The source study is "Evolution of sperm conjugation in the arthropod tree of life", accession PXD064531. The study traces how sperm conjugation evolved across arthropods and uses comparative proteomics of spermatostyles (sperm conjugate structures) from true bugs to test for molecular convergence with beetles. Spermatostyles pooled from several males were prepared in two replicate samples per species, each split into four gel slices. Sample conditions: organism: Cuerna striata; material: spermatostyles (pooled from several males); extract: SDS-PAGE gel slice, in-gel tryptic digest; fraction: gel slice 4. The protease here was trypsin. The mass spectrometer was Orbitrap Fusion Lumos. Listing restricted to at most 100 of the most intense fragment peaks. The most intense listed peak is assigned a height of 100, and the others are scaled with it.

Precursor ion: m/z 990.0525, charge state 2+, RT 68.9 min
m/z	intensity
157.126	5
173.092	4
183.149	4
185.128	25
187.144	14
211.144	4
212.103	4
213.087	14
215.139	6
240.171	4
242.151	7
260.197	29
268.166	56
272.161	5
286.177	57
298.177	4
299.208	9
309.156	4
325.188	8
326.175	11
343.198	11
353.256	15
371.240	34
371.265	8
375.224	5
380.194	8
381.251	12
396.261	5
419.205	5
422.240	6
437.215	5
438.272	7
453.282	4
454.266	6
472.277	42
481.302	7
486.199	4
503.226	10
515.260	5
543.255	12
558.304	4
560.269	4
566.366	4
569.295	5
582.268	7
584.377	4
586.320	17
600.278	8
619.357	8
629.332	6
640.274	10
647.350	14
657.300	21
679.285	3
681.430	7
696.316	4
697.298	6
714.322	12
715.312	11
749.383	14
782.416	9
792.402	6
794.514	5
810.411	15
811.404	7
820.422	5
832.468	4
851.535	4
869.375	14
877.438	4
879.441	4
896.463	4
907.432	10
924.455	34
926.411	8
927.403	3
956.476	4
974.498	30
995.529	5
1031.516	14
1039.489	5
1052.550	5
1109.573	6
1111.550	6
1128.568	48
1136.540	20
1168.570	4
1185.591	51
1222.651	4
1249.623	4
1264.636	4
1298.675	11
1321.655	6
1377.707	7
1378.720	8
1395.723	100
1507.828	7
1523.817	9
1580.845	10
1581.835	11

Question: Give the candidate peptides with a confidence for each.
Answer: LATIGKPLGPGPGAYNPDLK
Assignment confidence: very strong, 99%
Lower-ranked matches: nothing close

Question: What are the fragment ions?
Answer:
mz,ion
260.197,y2+
375.224,y3+
472.277,y4+
586.320,y5+
749.383,y6+
820.422,y7+
877.438,y8+
974.498,y9+
1031.516,y10+
1128.568,y11+
1185.591,y12+
1298.675,y13+
1395.723,y14+
1523.817,y15+
1580.845,y16+
185.128,b2+
286.177,b3+
584.377,b6+
681.430,b7+
794.514,b8+
851.535,b9+
1507.828,b16+
454.266,y4-H2O+
569.295,y5-NH3+
956.476,y9-H2O+
1111.550,y11-NH3+
1168.570,y12-NH3+
1377.707,y14-H2O+
782.416,y16-NH3++
268.166,b3-H2O+
381.251,b4-H2O+
438.272,b5-H2O+
566.366,b6-H2O+
173.092,AT internal
183.149,PL-CO internal
187.144,TI-CO internal
211.144,PL internal
212.103,NP internal
213.087,PD internal
215.139,TI internal
272.161,TIG internal
299.208,IGK internal
309.156,GPGP internal
325.188,LGPG internal
343.198,ATIG internal
380.194,PGPGA internal
396.261,IGKP internal
422.240,PLGPG internal
503.226,PGAYN internal
543.255,PGPGAY internal
600.278,PGAYNP internal
1378.720,y14-H2O+ isotope
1581.835,y16+ isotope

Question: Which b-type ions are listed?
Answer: b2, b3, b6, b7, b8, b9 and b16.

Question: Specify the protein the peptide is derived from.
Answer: Uncharacterized protein (g.15500, A0A1B6F098, Cuerna arida), residues 79 to 98.

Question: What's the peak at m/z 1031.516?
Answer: m/z 1031.516 is labelled y10+, which refers to the last 10 residues (GPGAYNPDLK), charge 1+.